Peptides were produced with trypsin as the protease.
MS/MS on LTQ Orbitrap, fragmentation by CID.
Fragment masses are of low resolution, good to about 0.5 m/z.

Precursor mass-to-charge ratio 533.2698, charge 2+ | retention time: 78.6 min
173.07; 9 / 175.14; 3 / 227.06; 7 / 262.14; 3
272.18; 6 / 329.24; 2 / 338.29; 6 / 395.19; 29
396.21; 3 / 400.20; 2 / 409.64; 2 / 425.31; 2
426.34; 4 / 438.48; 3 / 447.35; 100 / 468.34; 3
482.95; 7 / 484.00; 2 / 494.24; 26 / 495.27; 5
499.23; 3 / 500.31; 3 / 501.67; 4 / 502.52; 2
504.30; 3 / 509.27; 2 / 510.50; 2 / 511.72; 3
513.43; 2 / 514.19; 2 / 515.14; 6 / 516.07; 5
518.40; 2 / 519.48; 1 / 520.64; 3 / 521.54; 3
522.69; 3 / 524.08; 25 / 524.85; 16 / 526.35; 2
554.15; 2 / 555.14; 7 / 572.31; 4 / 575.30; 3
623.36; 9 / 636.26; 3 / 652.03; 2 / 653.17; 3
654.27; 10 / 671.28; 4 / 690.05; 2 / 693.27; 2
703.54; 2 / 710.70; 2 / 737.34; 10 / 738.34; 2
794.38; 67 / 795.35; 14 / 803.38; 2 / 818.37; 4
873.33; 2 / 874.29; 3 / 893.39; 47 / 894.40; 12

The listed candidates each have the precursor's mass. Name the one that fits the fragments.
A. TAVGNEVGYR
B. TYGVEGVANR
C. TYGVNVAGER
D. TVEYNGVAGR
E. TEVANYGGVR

Answer: A
Tally of matched b and y ions: 15 for A, 3 for B, 2 for C, 2 for D and 3 for E.

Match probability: 0.99
Peak labels:
175.14: y1
338.29: y2
395.19: y3
494.24: y4
623.36: y5
737.34: y6
794.38: y7
893.39: y8
447.35: y8(2+)
173.07: b2
272.18: b3
572.31: b6
671.28: b7
554.15: b6-18
555.14: b6-17
654.27: b7-17
874.29: b9-17
524.08: precursor-18(2+)
396.21: y3 isotope
495.27: y4 isotope
738.34: y6 isotope
795.35: y7 isotope
894.40: y8 isotope